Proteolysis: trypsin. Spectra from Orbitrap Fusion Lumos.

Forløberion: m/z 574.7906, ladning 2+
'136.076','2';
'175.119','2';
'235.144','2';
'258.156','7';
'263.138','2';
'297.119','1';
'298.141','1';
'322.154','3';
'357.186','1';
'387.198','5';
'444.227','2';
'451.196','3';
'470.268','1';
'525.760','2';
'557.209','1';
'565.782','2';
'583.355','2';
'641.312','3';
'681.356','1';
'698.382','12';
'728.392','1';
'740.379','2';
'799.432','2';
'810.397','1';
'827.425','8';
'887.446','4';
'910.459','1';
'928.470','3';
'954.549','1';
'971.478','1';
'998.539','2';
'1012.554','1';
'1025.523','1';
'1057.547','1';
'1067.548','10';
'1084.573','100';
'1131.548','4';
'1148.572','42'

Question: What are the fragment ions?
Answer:
| m/z | ion |
|---|---|
| 175.119 | y1 |
| 322.154 | y2 |
| 451.196 | y3 |
| 357.186 | b3 |
| 470.268 | b4 |
| 583.355 | b5 |
| 698.382 | b6 |
| 827.425 | b7 |
| 258.156 | y2-CH4SO |
| 387.198 | y3-CH4SO |
| 728.392 | y6-CH4SO |
| 928.470 | y8-CH4SO |
| 681.356 | b6-NH3 |
| 810.397 | b7-NH3 |
| 910.459 | b8-CH4SO |
| 799.432 | a7 |
| 565.782 | precursor-H2O++ |
| 1148.572 | precursor |

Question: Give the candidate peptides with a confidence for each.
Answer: RAEILDEM[+15.9949]R (99%)